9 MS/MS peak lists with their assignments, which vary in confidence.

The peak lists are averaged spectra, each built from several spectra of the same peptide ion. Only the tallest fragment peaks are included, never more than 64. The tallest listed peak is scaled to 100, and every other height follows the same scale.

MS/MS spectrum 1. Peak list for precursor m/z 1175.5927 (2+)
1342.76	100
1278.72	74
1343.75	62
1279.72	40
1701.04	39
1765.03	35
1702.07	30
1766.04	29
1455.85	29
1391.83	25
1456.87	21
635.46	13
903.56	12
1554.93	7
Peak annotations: [(903.56, "y8"), (1342.76, "y12"), (1343.75, "y12 iso1"), (1455.85, "y13"), (1456.87, "y13 iso1"), (1554.93, "y14"), (1765.03, "y16"), (1766.04, "y16 iso1")]
First choice: MEPEVPLVIPEVNPEAM(ox)ANVR
Confidence: highly likely, 90%
Theoretical neutral mass: 2349.1709 Da; Matched intensity: 57%

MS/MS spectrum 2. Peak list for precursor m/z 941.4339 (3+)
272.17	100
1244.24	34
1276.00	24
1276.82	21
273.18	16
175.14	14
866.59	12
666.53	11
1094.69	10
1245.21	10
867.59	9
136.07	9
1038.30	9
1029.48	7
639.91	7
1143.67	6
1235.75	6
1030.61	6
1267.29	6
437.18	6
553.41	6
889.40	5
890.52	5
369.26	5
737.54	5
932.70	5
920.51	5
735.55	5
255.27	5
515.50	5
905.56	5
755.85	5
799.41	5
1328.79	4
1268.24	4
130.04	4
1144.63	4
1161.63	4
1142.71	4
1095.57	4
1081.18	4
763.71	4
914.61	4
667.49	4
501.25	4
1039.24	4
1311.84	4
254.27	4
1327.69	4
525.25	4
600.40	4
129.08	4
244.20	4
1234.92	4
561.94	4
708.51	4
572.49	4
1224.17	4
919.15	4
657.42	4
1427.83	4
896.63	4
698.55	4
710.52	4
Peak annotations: [(129.08, "a1"), (136.07, "Y immonium"), (175.14, "y1"), (244.20, "a2"), (272.17, "b2 or y2"), (515.50, "b9^2"), (553.41, "b5"), (600.40, "b11^2"), (666.53, "b6"), (667.49, "b6 iso1"), (737.54, "b7"), (866.59, "b8"), (1029.48, "b9"), (1094.69, "b20^2"), (1142.71, "b10"), (1276.00, "y23^2 or b23^2"), (1327.69, "b13")]
First choice: RDAPIIAEYLGGAVN(deam)C(cam)DAYHM(ox)TDPR
Confidence: almost certain, 99%
Theoretical neutral mass: 2821.2800 Da; Matched intensity: 44%

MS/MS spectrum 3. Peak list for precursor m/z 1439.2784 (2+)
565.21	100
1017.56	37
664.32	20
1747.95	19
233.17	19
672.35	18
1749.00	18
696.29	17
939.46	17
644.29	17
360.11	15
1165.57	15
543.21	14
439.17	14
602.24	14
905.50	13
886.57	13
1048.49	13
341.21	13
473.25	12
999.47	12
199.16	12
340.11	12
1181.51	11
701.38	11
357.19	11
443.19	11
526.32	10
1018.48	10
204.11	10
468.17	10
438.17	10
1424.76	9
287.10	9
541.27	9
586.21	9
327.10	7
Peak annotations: [(204.11, "y2"), (233.17, "a2"), (287.10, "y3-H2O"), (357.19, "b3-NH3"), (468.17, "y4"), (565.21, "y5"), (664.32, "y6"), (672.35, "b6-H2O"), (886.57, "b8-H2O"), (939.46, "y9"), (999.47, "b9-H2O"), (1017.56, "b9"), (1018.48, "b9 iso1"), (1181.51, "y11"), (1424.76, "y13"), (1747.95, "y16"), (1749.00, "y16 iso1")]
First choice: LFITSQVDILPILNEEITSSVPYTGK
Confidence: highly likely, 90%
Theoretical neutral mass: 2876.5423 Da; Matched intensity: 58%

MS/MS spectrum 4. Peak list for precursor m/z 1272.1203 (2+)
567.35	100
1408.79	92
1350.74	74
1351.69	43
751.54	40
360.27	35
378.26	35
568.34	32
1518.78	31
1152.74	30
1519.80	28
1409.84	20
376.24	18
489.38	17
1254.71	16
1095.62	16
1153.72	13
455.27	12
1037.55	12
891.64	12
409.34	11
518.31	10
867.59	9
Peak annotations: [(360.27, "b3-H2O"), (378.26, "b3"), (567.35, "y5"), (568.34, "y5 iso1"), (751.54, "y7"), (1095.62, "y11"), (1152.74, "y12"), (1153.72, "y12 iso1"), (1350.74, "y14"), (1351.69, "y14 iso1"), (1518.78, "y16-NH3"), (1519.80, "y16-NH3 iso1")]
First choice: LYTLVEM(ox)AAQGPTGGSAEAIYAGEK
Confidence: highly likely, 90%
Theoretical neutral mass: 2542.2261 Da; Matched intensity: 68%

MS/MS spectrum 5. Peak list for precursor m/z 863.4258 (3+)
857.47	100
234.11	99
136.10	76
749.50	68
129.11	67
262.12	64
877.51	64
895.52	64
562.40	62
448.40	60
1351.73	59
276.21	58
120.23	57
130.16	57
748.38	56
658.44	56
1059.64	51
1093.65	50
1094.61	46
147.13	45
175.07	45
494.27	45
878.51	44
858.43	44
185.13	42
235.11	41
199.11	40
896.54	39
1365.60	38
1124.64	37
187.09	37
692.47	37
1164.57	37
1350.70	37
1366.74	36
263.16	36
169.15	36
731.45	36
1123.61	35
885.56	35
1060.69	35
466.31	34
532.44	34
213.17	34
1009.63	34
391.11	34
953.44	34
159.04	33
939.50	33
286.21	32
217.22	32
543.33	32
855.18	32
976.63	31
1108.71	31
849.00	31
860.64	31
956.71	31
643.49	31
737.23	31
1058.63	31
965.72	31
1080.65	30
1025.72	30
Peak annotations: [(120.23, "F immonium"), (129.11, "y1-H2O"), (147.13, "y1"), (276.21, "y2-H2O"), (466.31, "b5"), (494.27, "y4"), (692.47, "y6"), (748.38, "b16^2"), (857.47, "parent-H2O^3"), (877.51, "y8"), (878.51, "y8 iso1"), (1009.63, "b10"), (1093.65, "y10"), (1124.64, "b11"), (1164.57, "y11"), (1365.60, "y14"), (1366.74, "y14 iso1")]
First choice: LHGGTPAN(deam)FLDVGGSASEGQVVEAFK
Confidence: highly likely, 85%
Other contenders: LHGGTPANFLDVGGSASEGQ(deam)VVEAFK [less likely, 5%]
Theoretical neutral mass: 2587.2554 Da; Matched intensity: 30%

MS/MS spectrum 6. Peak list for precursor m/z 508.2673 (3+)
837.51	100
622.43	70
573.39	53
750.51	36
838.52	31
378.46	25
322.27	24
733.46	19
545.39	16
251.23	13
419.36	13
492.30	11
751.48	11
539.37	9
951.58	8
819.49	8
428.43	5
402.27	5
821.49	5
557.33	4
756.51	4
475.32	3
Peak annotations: [(419.36, "y8^2 or b4-NH3"), (492.30, "y5-NH3"), (545.39, "a5"), (573.39, "b5"), (622.43, "y6"), (733.46, "y7-NH3"), (750.51, "y7"), (751.48, "y7 iso1"), (756.51, "b7-NH3"), (819.49, "y8-H2O"), (837.51, "y8"), (838.52, "y8 iso1")]
First choice: NHAIHISQLGGGYR
Confidence: highly likely, 90%
Theoretical neutral mass: 1521.7801 Da; Matched intensity: 79%

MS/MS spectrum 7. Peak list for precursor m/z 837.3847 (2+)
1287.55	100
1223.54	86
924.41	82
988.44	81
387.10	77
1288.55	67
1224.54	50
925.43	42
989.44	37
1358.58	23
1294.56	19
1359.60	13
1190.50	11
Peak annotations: [(387.10, "b4"), (988.44, "y10"), (989.44, "y10 iso1"), (1190.50, "y12"), (1287.55, "y13"), (1288.55, "y13 iso1"), (1358.58, "y14"), (1359.60, "y14 iso1")]
First choice: M(ox)PAAPSDPAAAAAM(ox)VDR
Confidence: highly likely, 90%
Theoretical neutral mass: 1672.7549 Da; Matched intensity: 59%

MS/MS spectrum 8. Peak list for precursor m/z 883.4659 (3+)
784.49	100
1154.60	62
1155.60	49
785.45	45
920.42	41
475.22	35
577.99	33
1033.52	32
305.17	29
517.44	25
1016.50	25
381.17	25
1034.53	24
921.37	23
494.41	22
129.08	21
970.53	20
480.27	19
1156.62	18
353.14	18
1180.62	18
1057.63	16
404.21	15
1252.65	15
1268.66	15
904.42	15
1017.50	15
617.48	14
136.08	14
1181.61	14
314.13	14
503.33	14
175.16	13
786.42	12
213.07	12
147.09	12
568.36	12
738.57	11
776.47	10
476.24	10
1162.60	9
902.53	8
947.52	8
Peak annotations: [(129.08, "y1-H2O"), (147.09, "y1"), (305.17, "y3"), (353.14, "b3-H2O"), (404.21, "y4"), (475.22, "y5"), (476.24, "y5 iso1"), (577.99, "y11^2"), (784.49, "y8"), (785.45, "y8 iso1"), (904.42, "b8-NH3"), (970.53, "y9"), (1016.50, "b9-H2O"), (1057.63, "y10"), (1154.60, "y11"), (1155.60, "y11 iso1"), (1252.65, "b11"), (1268.66, "y12")]
First choice: QELVHAN(deam)QIFAQNPSWPVIAVTGK
Confidence: about even, 55%
Other contenders: Q(deam)ELVHANQIFAQNPSWPVIAVTGK [less likely, 20%]; QELVHANQ(deam)IFAQNPSWPVIAVTGK [less likely, 15%]

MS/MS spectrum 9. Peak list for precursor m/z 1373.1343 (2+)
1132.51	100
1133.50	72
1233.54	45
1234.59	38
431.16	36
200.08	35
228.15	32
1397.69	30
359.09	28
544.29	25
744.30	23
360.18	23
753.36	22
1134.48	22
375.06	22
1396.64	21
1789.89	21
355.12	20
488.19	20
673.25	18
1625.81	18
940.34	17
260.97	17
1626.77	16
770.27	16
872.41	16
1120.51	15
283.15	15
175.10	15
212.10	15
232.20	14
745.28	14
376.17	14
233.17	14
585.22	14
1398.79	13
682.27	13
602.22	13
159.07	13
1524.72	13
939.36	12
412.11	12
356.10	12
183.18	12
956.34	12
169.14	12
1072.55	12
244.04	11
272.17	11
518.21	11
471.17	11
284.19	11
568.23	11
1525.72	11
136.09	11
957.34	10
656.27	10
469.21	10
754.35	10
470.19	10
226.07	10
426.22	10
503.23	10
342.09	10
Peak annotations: [(136.09, "Y immonium"), (159.07, "W immonium"), (175.10, "y1"), (200.08, "a2"), (228.15, "b2"), (232.20, "y2"), (342.09, "b3-NH3 or y3-H2O"), (359.09, "b3"), (360.18, "y3"), (431.16, "y4"), (471.17, "b4-NH3"), (488.19, "b4"), (544.29, "y5"), (585.22, "b5-NH3"), (602.22, "b5"), (656.27, "y6-NH3"), (673.25, "y6"), (682.27, "b6-NH3"), (744.30, "y7"), (745.28, "y7 iso1"), (753.36, "b7-NH3"), (754.35, "b7-NH3 iso1"), (770.27, "b7"), (872.41, "y8"), (939.36, "b8-NH3"), (956.34, "b8"), (1072.55, "y18^2"), (1120.51, "y19-H2O^2"), (1132.51, "y10"), (1133.50, "y10 iso1"), (1233.54, "y11"), (1234.59, "y11 iso1"), (1396.64, "y12"), (1525.72, "y13"), (1626.77, "y14"), (1789.89, "y15")]
First choice: NLMENPAWYTQ(deam)YTPYQAEIAQGR
Confidence: highly likely, 90%
Other contenders: NLMENPAWYTQYTPYQ(deam)AEIAQGR [less likely, 10%]
Theoretical neutral mass: 2744.2541 Da; Matched intensity: 67%

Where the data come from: Sampled organism(s): Zea mays. Dissociation method: HCD. Expect fragment mass errors of up to 0.5 m/z.